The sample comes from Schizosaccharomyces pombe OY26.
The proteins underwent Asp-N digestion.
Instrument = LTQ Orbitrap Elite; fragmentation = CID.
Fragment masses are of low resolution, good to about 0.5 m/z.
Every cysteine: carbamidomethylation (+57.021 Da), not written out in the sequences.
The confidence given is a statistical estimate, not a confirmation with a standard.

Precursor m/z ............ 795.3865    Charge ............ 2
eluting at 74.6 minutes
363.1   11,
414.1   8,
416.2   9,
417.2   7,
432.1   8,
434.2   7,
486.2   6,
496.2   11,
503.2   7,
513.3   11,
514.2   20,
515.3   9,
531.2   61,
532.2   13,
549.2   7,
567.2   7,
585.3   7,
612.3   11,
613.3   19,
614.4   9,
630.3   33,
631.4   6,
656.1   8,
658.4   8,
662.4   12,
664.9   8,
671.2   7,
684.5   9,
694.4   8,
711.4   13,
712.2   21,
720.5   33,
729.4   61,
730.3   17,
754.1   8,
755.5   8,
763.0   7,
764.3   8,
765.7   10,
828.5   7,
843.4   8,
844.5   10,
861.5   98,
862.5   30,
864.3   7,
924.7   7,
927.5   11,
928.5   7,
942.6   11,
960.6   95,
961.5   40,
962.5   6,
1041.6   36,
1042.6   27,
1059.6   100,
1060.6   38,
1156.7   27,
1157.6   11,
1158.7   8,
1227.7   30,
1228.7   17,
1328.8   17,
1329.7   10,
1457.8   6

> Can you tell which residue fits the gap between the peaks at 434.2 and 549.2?
Gap 115.0: aspartate (D), residue mass 115.0.

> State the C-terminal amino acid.
N = asparagine.

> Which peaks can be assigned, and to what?
363.1 (y3); 414.1 (b4-H2O); 416.2 (y4-H2O); 432.1 (b4); 434.2 (y4); 503.2 (a5); 513.3 (b5-H2O); 514.2 (b5-NH3); 515.3 (b5-NH3 13C); 531.2 (b5); 549.2 (y5); 612.3 (b6-H2O); 613.3 (b6-NH3); 614.4 (b6-NH3 13C); 630.3 (b6); 631.4 (b6 13C); 662.4 (y6); 664.9 (b13^2+); 711.4 (b7-H2O); 729.4 (b7); 730.3 (b7 13C); 843.4 (y8-H2O); 844.5 (y8-NH3); 861.5 (y8); 862.5 (y8 13C); 928.5 (b9); 942.6 (y9-H2O); 960.6 (y9); 961.5 (y9 13C); 1041.6 (b10); 1059.6 (y10); 1060.6 (y10 13C); 1156.7 (b11); 1157.6 (b11 13C); 1227.7 (b12); 1228.7 (b12 13C); 1328.8 (b13); 1329.7 (b13 13C)

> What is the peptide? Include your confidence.
DDSNVVVAKIDATEN
Estimated confidence: 0.99

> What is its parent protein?
Putative protein disulfide-isomerase C1F5.02 (SPAC1F5.02, Q10057), residues 404 to 418.

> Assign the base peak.
m/z 1059.6 corresponds to y10, i.e. the last 10 residues (VVAKIDATEN), charge 1+.

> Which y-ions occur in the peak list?
y3, y4, y5, y6, y8, y9 and y10.